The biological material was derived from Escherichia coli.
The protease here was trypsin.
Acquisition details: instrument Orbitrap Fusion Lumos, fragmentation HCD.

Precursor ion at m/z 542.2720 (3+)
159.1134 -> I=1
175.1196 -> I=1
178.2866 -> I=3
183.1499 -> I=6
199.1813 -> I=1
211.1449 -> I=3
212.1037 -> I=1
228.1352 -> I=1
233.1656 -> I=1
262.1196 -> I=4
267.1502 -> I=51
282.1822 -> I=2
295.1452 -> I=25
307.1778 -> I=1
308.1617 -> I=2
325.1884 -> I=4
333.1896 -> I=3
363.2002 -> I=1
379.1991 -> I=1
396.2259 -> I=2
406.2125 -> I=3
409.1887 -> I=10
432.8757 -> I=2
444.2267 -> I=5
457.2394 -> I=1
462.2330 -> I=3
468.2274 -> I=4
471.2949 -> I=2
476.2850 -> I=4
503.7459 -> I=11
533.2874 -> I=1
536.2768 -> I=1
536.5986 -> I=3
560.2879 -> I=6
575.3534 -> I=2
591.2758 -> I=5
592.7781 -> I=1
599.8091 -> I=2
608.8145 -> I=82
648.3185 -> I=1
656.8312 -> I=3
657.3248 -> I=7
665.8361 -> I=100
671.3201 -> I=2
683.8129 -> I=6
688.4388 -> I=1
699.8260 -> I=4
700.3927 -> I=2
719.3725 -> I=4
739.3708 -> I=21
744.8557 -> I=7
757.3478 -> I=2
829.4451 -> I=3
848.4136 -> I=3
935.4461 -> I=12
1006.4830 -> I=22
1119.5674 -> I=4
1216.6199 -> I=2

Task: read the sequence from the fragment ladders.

The precursor appears at m/z 542.2720 with charge 3+; its neutral mass is 1623.794 Da.

y series, C-terminal end first, starting from the mass of water plus a proton (19.018):
y1 175.1196: +156.1018 = R
y3 333.1896: +158.0700 = perhaps A + S, or G + T (order unknown)
y4 462.2330: +129.0434 = E
y5 591.2758: +129.0428 = E
y6 719.3725: +128.0967 = K
y7 848.4136: +129.0411 = E
y8 935.4461: +87.0325 = S
y9 1006.4830: +71.0369 = A
y10 1119.5674: +113.0844 = L/I
y11 1216.6199: +97.0525 = P
From the last y ion up to MH+: 408.18 = a stretch that the mass alone does not identify

b series (read from the N-terminus; start 1.007, a proton):
b2 295.1452: +294.1379 = maybe F + F
b3 409.1887: +114.0435 = N

Sequence with mass gaps: {294.1379}NPLASEKEE{158.0700}R. Leu and Ile weigh the same, so both are written L.

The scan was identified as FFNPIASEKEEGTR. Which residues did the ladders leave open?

294.1379 Da is FF, whose residues add up to 294.137.
158.0700 Da is GT, whose residues add up to 158.069.
Calculated mass 1623.789 Da; observed 1623.794 Da.

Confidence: 0.99
Fragment assignments:
y1	175.12
PI-CO internal	183.15
PI internal	211.14
NP internal	212.10
FN internal	262.12
a2	267.15
PIA internal	282.18
b2	295.15
NPI internal	325.19
y3	333.19
NPIA internal	396.23
y11³⁺	406.21
b3	409.19
y4-H2O	444.23
y4	462.23
y8²⁺	468.23
y9²⁺	503.75
prec-NH3³⁺	536.60
y10²⁺	560.29
y5	591.28
y11-H2O²⁺	599.81
y11²⁺	608.81
y12-H2O²⁺	656.83
y12-NH3²⁺	657.32
y12²⁺	665.84
y6	719.37
y13²⁺	739.37
y7	848.41
y8	935.45
y9	1006.48
y10	1119.57
y11	1216.62